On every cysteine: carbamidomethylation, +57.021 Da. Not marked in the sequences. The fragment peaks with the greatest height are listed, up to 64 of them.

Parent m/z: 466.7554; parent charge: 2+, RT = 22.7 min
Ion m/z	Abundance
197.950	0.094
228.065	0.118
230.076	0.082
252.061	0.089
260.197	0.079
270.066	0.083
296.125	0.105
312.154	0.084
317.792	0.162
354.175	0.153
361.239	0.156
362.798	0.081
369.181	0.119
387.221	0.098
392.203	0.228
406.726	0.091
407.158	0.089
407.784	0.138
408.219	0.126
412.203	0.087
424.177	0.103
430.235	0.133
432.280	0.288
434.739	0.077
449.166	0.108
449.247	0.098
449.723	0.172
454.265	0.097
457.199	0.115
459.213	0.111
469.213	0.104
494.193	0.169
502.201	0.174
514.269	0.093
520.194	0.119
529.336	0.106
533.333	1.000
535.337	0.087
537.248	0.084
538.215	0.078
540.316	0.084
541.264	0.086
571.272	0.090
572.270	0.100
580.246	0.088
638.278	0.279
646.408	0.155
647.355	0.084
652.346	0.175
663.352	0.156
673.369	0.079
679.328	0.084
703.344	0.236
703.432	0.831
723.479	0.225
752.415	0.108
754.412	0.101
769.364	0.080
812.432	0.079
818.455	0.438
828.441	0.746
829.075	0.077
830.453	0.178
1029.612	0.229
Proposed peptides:
1. NDGITATIK - 0.99
PTMs: none
Error: -1.3 ppm
Explained intensity: 32%
Bond coverage: 7 of 8
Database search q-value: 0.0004
Neutral mass: 931.496 Da
Order not shown by the fragments: I8-K9
Marked peaks: 533.333 -> y5, 703.432 -> y7, 818.455 -> y8, 432.280 -> y4, 361.239 -> y3, 646.408 -> y6, 572.270 -> b6, 387.221 -> ITAT internal, 230.076 -> b2, 769.364 -> b8-NH3, 260.197 -> y2

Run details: Cleavage enzyme: trypsin. The instrument was timsTOF Pro.